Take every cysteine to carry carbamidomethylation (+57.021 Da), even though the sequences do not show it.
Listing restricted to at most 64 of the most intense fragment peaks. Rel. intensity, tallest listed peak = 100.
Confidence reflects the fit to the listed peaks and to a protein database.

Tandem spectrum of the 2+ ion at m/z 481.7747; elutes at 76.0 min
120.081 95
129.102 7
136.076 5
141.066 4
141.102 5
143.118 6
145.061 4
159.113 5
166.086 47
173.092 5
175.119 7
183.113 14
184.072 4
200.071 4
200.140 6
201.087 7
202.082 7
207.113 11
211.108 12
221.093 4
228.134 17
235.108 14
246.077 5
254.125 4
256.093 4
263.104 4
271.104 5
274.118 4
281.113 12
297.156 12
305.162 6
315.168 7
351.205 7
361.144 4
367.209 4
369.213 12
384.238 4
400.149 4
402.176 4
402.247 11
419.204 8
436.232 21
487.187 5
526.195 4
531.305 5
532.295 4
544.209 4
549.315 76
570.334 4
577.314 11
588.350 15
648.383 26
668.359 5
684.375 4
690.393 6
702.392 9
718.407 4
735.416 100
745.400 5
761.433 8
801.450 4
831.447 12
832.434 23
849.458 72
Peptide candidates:
* INSVINRF (99%)
Formula: C43H71N13O12 | Error: +0.3 ppm | Matched intensity: 67% | Peptide ends: one end was not made by the enzyme
Explained peaks: 120.081 is imm F, 166.086 is y1, 184.072 is int(NS-H2O), 200.140 is a2, 202.082 is int(NS), 211.108 is b2-NH3, 228.134 is b2, 297.156 is b3-H2O, 305.162 is y2-NH3, 315.168 is b3, 384.238 is int(INR), 419.204 is y3-NH3, 436.232 is y3, 531.305 is y4-H2O, 549.315 is y4, 648.383 is y5, 735.416 is y6, 831.447 is y7-H2O, 832.434 is y7-NH3, 849.458 is y7

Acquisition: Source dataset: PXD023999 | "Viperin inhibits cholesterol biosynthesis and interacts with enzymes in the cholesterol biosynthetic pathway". The sample was prepared from Homo sapiens. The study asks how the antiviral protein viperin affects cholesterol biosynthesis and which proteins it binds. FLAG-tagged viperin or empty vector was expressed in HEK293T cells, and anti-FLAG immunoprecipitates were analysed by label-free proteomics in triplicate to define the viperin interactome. Experimental condition: strain: HEK293T; material: cells; genotype: 3x-FLAG-viperin overexpression; treatment: anti-FLAG pull-down; extract: anti-FLAG immunoprecipitation. Protein digestion was performed with trypsin. The instrument was Orbitrap Fusion, and the fragmentation method was HCD.